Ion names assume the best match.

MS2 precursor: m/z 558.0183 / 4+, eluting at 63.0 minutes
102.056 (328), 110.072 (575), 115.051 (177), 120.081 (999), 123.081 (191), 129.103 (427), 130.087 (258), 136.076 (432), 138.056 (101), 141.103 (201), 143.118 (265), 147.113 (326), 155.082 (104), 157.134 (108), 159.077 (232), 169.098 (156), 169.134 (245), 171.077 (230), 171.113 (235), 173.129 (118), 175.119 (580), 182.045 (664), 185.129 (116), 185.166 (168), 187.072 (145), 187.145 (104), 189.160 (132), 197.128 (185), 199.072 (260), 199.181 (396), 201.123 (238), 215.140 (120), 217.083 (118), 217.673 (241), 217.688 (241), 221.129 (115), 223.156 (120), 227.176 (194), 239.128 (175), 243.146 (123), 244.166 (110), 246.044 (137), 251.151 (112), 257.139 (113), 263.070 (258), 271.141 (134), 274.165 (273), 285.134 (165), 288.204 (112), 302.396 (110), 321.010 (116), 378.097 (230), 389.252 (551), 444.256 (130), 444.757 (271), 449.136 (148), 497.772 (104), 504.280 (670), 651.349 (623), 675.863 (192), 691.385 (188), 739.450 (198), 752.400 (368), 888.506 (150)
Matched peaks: 175.119 -> y1, 288.204 -> y2, 389.252 -> y3, 504.280 -> y4, 651.349 -> y5, 752.400 -> y6, 497.772 -> y7^2, 675.863 -> y9^2, 263.070 -> b2, 378.097 -> b3, 449.136 -> b4, 199.072 -> b2-CH4SO, 102.056 -> imm E, 120.081 -> imm F
Putative peptide: DM[Oxidation]DATSELK[GG]NK[GG]TFDTLR
Confidence in the match: 85%
Calculated monoisotopic mass: 2228.0379 Da
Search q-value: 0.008
Protein match: ER membrane protein complex subunit 5 (MMGT1, Q8N4V1)
Position in protein: 69-85
Organism: Homo sapiens
Precursor neutral mass: 2228.044 Da

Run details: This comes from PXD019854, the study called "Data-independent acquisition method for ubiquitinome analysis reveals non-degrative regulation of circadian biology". Organism of origin: Homo sapiens. Conditions of this sample: strain: U2OS; material: cells; treatment: MG132 (proteasome inhibitor); dose: 10 µM; time: 4 h; medium: DMEM with 10% fetal bovine serum; extract: diGly (K-ε-GG) antibody enrichment; fraction: pool P1. Cleavage enzyme: trypsin. Fragmentation was carried out by HCD, with Q Exactive as the instrument.